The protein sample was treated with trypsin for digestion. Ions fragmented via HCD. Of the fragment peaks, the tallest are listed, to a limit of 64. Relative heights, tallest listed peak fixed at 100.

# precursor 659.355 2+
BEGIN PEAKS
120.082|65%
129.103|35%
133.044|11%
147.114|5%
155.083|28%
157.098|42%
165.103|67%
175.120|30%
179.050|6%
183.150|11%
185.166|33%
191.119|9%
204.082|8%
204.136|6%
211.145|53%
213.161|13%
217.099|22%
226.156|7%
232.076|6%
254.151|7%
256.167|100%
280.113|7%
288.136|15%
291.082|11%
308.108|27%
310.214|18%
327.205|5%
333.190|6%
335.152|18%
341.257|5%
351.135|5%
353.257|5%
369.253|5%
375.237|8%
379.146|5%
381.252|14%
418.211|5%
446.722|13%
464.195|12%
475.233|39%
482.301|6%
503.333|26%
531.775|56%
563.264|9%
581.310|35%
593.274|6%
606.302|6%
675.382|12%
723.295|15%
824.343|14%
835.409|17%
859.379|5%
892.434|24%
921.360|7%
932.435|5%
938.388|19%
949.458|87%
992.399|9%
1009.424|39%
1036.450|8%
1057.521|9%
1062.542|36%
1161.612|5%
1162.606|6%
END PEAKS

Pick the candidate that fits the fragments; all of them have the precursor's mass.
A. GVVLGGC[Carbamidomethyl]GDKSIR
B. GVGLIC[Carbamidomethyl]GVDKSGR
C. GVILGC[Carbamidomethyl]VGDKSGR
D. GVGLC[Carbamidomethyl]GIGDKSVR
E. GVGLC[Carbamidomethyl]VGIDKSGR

The answer is GVVLGGC[Carbamidomethyl]GDKSIR, option A. Totals of matched b and y ions: 17 for A, 5 for B, 4 for C, 5 for D and 6 for E.

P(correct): 99%
Marked peaks: a2 129.103, imm C(cam) 133.044, b2 157.098, y1 175.120, VL-CO internal 185.166, VL internal 213.161, b3 256.167, VLGG internal 327.205, a4 341.257, b4 369.253, y3 375.237, y7++ 418.211, y8++ 446.722, y9++ 475.233, y4 503.333, y10++ 531.775, y11++ 581.310, y6 675.382, y7 835.409, y8 892.434, y9-NH3 932.435, y9 949.458, y10 1062.542, y11 1161.612, y11 iso1 1162.606